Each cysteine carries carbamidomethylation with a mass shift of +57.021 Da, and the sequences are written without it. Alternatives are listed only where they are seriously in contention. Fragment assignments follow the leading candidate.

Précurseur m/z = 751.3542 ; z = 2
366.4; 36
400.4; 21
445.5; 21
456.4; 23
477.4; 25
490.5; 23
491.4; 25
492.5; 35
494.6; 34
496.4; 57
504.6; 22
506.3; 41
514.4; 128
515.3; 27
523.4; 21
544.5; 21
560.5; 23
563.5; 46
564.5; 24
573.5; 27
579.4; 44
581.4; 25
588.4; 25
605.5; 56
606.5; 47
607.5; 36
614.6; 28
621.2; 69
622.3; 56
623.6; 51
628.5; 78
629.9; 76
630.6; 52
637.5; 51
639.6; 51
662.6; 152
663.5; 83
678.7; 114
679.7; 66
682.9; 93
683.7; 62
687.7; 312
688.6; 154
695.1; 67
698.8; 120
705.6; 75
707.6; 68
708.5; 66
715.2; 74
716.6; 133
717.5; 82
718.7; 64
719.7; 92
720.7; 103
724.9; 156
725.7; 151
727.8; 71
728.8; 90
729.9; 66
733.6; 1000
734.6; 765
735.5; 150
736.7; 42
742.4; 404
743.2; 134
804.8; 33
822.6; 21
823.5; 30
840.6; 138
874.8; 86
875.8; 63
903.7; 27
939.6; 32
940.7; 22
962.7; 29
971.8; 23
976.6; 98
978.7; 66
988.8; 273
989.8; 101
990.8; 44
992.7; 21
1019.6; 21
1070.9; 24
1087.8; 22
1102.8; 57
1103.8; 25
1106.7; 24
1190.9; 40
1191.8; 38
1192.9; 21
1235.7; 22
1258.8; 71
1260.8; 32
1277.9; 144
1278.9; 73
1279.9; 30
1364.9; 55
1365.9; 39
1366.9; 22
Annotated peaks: 400.4 (y3); 563.5 (y4); 662.6 (y5); 874.8 (y7); 988.8 (y8); 1190.9 (y10); 1277.9 (y11); 1364.9 (y12); 682.9 (y12²⁺); 514.4 (b5); 628.5 (b6); 840.6 (b8); 939.6 (b9); 1102.8 (b10); 1258.8 (b11); 678.7 (b12²⁺); 1260.8 (y11-NH3); 496.4 (b5-H2O); 707.6 (b7-H2O); 822.6 (b8-H2O); 823.5 (b8-NH3); 742.4 (prec-H2O²⁺); 515.3 (b5 isotope); 663.5 (y5 isotope); 940.7 (b9 isotope); 989.8 (y8 isotope); 1191.8 (y10 isotope); 1278.9 (y11 isotope); 1365.9 (y12 isotope)
Possible sequences:
1. HSSSDNPDVYRPK - 0.99
Chemical formula: C63H96N20O23 | Mass error: -1.2 ppm | Share of listed intensity explained: 30% | Cleavages seen: 10 of 12 | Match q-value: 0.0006 | Order not shown by the fragments: S4-D5, P7-D8

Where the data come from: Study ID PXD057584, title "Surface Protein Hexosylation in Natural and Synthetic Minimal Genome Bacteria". Species listed for the study: Mycoplasmoides genitalium G37 and Mycoplasma mycoides subsp. capri str. GM12. Recorded for this sample: strain: JCVI-Syn3A; material: membrane-enriched cell fraction; genotype: synthetic minimal genome; medium: SP4 medium with 3 mg/mL maltose; time: stationary phase; extract: trypsin/Lys-C digest, C18 cleanup. Protein digestion was performed with trypsin. MS used: LTQ Orbitrap Velos Pro. The fragment scans are low resolution (about ±0.5 m/z).